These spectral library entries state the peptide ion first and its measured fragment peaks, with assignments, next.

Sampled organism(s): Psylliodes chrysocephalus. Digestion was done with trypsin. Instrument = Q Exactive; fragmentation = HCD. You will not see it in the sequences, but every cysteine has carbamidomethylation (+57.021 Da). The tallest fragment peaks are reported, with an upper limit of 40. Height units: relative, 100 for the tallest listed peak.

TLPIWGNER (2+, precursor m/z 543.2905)
921.4786,10.4;
871.4423,46.8 y7;
826.4691,9.9;
774.3900,18.5 y6;
763.4098,8.7;
661.3051,81.2 y5;
650.3231,20.5;
632.3263,11.0;
527.3600,9.6;
475.2253,23.0 y4;
436.2246,84.2 y7^2;
323.1335,14.9;
261.1588,12.0;
233.1648,22.7;
229.1181,10.8;
221.0916,12.3;
215.1392,32.9 b2;
211.1439,41.5 int LP;
209.1395,9.1;
201.1232,13.8;
197.1281,15.4 b2-18;
187.1441,99.0 a2;
185.1647,18.8;
183.1490,59.0 int LP-28;
175.1190,18.4 y1;
169.1330,10.6;
159.0914,9.9 Imm-W;
157.1334,10.8;
147.1129,16.9;
143.1180,10.2;
136.0757,55.1;
130.0861,9.4;
129.1024,26.0;
120.0809,43.9;
110.0715,19.9;
102.0554,17.6 Imm-E;
101.0712,12.1;
86.0969,100.0 Imm-L/I;
84.0813,13.9;
84.0449,17.2 Imm-E-18
Confidence: 0.99

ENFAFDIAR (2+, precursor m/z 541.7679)
839.4406,15.5 y7;
822.4380,10.8;
787.4689,8.2;
692.3730,34.6 y6;
667.2910,6.0;
621.3364,46.0 y5;
474.2674,23.3 y4;
444.1867,5.5 b4-18;
439.2182,14.0;
373.1503,21.9 b3-18;
359.2399,20.7 y3;
345.1558,11.8;
328.1289,10.0;
279.0979,35.1;
267.1162,10.3;
263.1385,18.6;
251.1026,25.8;
246.1554,6.1 y2;
244.0927,22.4 b2;
233.1650,26.0;
228.1336,5.8;
226.0824,20.0 b2-18;
219.1128,15.1 int FA;
201.1233,5.5;
199.1808,7.3;
199.0714,5.6;
191.1177,5.5 int FA-28;
183.1491,9.7;
177.1021,13.2;
175.1189,16.4 y1;
147.1130,8.1;
136.0757,17.1;
129.1024,10.3;
120.0810,100.0 Imm-F;
116.0709,11.0;
110.0717,6.7;
102.0554,7.0 a1;
86.0970,53.6 Imm-L/I;
84.0812,6.2;
84.0450,7.5 Imm-E-18
Confidence: 0.99